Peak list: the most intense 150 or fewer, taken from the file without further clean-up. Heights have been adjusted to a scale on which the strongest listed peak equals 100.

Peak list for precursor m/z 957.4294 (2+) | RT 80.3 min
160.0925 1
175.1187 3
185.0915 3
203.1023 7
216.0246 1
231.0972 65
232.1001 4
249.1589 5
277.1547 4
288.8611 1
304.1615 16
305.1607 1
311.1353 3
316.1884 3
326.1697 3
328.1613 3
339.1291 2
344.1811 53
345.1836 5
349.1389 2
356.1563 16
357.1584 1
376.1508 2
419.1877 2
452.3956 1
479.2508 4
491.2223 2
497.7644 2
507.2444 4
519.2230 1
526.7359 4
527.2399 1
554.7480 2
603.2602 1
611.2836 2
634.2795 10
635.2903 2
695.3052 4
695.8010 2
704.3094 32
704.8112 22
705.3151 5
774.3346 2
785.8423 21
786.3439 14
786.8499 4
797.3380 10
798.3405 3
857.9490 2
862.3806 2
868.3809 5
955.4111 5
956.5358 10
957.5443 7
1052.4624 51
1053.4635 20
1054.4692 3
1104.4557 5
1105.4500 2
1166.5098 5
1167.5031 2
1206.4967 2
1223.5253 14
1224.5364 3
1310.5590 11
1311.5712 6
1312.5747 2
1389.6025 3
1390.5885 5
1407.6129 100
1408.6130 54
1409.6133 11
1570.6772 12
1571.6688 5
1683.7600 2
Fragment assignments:
- 1407.6129: y13
- 231.0972: b2
- 1408.6130: y13 isotope
- 344.1811: b3
- 1052.4624: y9
- 704.3094: y13 2+
- 704.8112: y13 2+ isotope
- 785.8423: y14 2+
- 1053.4635: y9 isotope
- 304.1615: y2
- 356.1563: int. PSGN
- 786.3439: y14 2+ isotope
- 1223.5253: y11
- 1570.6772: y14
- 1310.5590: y12
- 1409.6133: y13 2nd isotope
- 634.2795: y5
- 797.3380: y6
- 203.1023: a2
- 1311.5712: y12 isotope
- 1166.5098: y10
- 249.1589: int. IY-CO
- 1571.6688: y14 isotope
- 705.3151: y13 2+ 2nd isotope
- 345.1836: b3 isotope
- 1390.5885: y13-NH3
- 868.3809: y7
- 955.4111: y8
- 232.1001: b2 isotope
- 479.2508: a4
- 695.3052: y13-H2O 2+
- 526.7359: y9 2+
- 786.8499: y14 2+ 2nd isotope
- 507.2444: b4
- 277.1547: int. IY
- 175.1187: y1
- 1224.5364: y11 isotope
- 185.0915: int. PS
- 1389.6025: y13-H2O
- 316.1884: a3
- 798.3405: y6 isotope
- 1054.4692: y9 2nd isotope
- 326.1697: b3-H2O
- 1167.5031: y10 isotope
- 1312.5747: y12 2nd isotope
- 419.1877: y3
- 695.8010: y13-H2O 2+ isotope
- 1683.7600: y15
- 1206.4967: y11-NH3
- 603.2602: y11-H2O 2+
- 527.2399: y9 2+ isotope
- 357.1584: int. PSGN isotope
Peptide call: TEIYPSGNPSAYSQDER
Reliability: 0.99
Alternatives: nothing close
Chemical formula: C81H120N22O32 | Mass error: +0.2 ppm | Protein match: Outer membrane protein c (oprC, O66812) | Residues: 191-207 | Protein's organism: Aquifex aeolicus | Measured neutral mass: 1912.844 Da | Order taken from the database: T1-E2, S13-Q14

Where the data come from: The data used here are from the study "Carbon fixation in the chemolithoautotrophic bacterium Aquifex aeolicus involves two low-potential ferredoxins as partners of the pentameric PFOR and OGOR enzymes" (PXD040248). The sample material stems from Aquifex aeolicus. Recorded for this sample: strain: VF5; material: cells; medium: SME mineral medium with thiosulfate under H2/CO2; time: late exponential phase; extract: total protein extract (5% SDS), S-Trap digestion. The enzyme used for digestion was trypsin. Precursors were fragmented using HCD; instrument: Q Exactive.